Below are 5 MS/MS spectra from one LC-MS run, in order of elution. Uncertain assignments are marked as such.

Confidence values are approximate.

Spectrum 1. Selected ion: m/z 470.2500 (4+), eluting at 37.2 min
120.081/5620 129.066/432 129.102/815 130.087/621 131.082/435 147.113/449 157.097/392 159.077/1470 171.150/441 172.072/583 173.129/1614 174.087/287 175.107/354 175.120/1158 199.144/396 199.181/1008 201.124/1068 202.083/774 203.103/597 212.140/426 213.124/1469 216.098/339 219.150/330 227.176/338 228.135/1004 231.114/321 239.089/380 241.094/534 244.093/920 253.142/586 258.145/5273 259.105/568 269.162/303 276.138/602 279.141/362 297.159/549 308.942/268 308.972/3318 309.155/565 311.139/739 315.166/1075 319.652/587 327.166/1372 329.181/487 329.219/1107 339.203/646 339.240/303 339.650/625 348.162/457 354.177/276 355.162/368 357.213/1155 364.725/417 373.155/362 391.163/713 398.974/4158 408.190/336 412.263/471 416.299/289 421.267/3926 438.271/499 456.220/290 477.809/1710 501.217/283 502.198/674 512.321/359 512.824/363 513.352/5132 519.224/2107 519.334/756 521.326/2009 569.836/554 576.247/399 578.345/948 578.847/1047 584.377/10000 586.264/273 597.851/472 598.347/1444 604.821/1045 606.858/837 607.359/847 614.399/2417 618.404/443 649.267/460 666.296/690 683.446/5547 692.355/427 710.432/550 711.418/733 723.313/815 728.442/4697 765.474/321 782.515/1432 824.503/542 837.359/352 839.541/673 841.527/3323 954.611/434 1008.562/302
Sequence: M(ox)KDQFGNSIINTPLKR, good, 90%
Intensity explained: 47% | Backbone bonds with an ion: 13 of 15
Peak identities:
120.081  immonium F
513.352  y4
728.442  y6
421.267  y7 2+
841.527  y7
614.399  y5
519.224  b4
521.326  y9 2+
477.809  y8 2+
598.347  y11-NH3 2+
327.166  b3-CH4SO
175.120  y1
315.166  int NSI
578.847  y10 2+ isotope
578.345  y10 2+
607.359  y11 2+ isotope
606.858  y11 2+
723.313  b6
711.418  y6-NH3
391.163  b3
666.296  b5
502.198  b4-NH3
276.138  b2
259.105  int GNS
569.836  y10-NH3 2+
710.432  y6-H2O
297.159  int NSI-H2O
824.503  y7-NH3
241.094  int GNS-H2O
329.181  int INT
597.851  y11-H2O 2+
412.263  y7-H2O 2+
649.267  b5-NH3
954.611  y8
212.140  b2-CH4SO
364.725  y6 2+
512.824  y9-H2O 2+ isotope
373.155  b3-H2O
512.321  y9-H2O 2+
837.359  b7
339.240  int PLK
416.299  y3
501.217  b4-H2O

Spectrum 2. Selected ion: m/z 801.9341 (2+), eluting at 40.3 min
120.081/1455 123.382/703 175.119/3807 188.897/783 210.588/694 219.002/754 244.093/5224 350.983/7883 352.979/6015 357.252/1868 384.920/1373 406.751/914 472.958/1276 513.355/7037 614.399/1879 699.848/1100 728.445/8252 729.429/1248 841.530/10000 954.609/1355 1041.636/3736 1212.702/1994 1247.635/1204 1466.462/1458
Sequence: DQFGNSIINTPLKR, firm, 99%
Intensity explained: 62% | Backbone bonds with an ion: 9 of 13
Peak identities:
841.530  y7
728.445  y6
513.355  y4
244.093  b2
175.119  y1
1041.636  y9
1212.702  y11
614.399  y5
120.081  immonium F
954.609  y8

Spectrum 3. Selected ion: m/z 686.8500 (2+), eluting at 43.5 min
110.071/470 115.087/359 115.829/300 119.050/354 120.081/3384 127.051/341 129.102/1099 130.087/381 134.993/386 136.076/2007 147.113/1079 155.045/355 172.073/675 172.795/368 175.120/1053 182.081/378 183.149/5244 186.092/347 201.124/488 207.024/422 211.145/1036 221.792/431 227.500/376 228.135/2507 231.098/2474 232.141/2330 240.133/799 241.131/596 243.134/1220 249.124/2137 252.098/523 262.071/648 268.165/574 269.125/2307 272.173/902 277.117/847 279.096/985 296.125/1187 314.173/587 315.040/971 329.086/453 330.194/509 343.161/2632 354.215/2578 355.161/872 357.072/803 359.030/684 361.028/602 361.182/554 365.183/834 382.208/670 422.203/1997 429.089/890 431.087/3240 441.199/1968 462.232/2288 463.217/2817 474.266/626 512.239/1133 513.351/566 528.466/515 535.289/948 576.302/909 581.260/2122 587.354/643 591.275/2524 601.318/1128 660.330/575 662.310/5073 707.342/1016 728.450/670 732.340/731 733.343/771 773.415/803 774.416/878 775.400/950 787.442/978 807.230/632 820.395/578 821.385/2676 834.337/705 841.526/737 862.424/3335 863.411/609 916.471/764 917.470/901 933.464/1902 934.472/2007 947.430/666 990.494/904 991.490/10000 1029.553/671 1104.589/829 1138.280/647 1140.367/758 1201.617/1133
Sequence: GNPIGLNMLSNN(deam)K, fair, 75%; GNPIGLNMLSN(deam)NK, speculative, 20%
Same sequence; the site is what is uncertain.
Peak identities, assuming the first:
991.490  y9
463.217  y4
821.385  y7
354.215  a4
269.125  b3
934.472  y8
422.203  b5-NH3
1201.617  y11
601.318  y11 2+
129.102  y1-H2O
147.113  y1
707.342  y6
535.289  b6-NH3
576.302  y5
365.183  b4-NH3
1104.589  y10
916.471  y8-H2O
172.073  b2
382.208  b4
241.131  a3
268.165  int PIG
252.098  b3-NH3
130.087  y1-NH3
155.045  b2-NH3

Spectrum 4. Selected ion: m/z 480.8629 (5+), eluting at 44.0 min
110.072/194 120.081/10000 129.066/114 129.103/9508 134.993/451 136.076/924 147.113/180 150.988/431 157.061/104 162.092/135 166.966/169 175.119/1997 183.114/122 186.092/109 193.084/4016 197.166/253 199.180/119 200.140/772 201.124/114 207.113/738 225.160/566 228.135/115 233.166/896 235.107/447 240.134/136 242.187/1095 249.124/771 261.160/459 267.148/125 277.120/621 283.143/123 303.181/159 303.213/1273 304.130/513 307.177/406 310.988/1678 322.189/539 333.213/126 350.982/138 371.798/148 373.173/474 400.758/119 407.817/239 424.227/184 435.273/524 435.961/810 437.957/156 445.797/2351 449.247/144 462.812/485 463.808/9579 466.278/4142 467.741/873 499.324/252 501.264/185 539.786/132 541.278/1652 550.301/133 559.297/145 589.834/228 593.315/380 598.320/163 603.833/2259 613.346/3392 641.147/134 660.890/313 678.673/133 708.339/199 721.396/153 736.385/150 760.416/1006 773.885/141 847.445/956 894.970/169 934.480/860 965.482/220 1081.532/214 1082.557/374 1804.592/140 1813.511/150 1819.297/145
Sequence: LKKEDADRIHIFSSFFYKR, firm, 98%
Intensity explained: 47% | Backbone bonds with an ion: 11 of 18
Peak identities:
120.081  immonium F
466.278  y3
613.346  y4
603.833  b10 2+
175.119  y1
541.278  y8 2+
303.213  y2
242.187  b2
760.416  y5
847.445  y6
136.076  immonium Y
233.166  int IF-CO
467.741  y7 2+
934.480  y7
207.113  int FS-CO
225.160  b2-NH3
373.173  int KED
261.160  int IF
235.107  int FS
307.177  y4 2+
499.324  b4
110.072  immonium H
501.264  int KKED
424.227  y6 2+
449.247  y3-NH3

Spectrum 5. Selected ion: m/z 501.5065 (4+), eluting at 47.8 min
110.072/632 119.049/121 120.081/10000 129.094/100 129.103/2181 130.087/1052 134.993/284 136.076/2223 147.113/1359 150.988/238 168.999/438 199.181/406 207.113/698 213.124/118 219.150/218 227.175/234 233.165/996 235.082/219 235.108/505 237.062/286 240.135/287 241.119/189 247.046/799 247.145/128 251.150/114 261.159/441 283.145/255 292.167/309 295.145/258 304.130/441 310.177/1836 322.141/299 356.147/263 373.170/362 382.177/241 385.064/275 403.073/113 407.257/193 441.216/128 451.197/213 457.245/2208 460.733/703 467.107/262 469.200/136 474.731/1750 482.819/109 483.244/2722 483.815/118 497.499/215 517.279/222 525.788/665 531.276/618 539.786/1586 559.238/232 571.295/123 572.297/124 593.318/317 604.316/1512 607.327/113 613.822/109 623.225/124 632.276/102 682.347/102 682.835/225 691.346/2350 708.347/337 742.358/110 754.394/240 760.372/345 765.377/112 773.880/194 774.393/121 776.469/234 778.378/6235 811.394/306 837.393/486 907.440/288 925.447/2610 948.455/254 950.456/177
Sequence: KEDADRIHIFSSFFYK, firm, 99%
Intensity explained: 82% | Backbone bonds with an ion: 10 of 15
Peak identities:
120.081  immonium F
778.378  y6
483.244  b8 2+
925.447  y7
691.346  y5
136.076  immonium Y
457.245  y3
129.103  y1-H2O
310.177  y2
474.731  b8-NH3 2+
539.786  b9 2+
604.316  y4
147.113  y1
130.087  y1-NH3
233.165  int IF-CO
207.113  int FS-CO
110.072  immonium H
531.276  b9-NH3 2+
235.108  int FS
261.159  int IF
304.130  int FSS-H2O
373.170  b3
760.372  y6-H2O
292.167  y2-H2O
811.394  b7-NH3
322.141  int FSS
907.440  y7-H2O
240.135  b2-H2O
356.147  b3-NH3
295.145  int FF
948.455  b8-NH3
382.177  int SFF
559.238  b5
773.880  b13 2+
241.119  b2-NH3
251.150  int IH
765.377  b13-NH3 2+

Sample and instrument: Sample origin: Homo sapiens. The protein sample was treated with trypsin for digestion. Ions fragmented via HCD.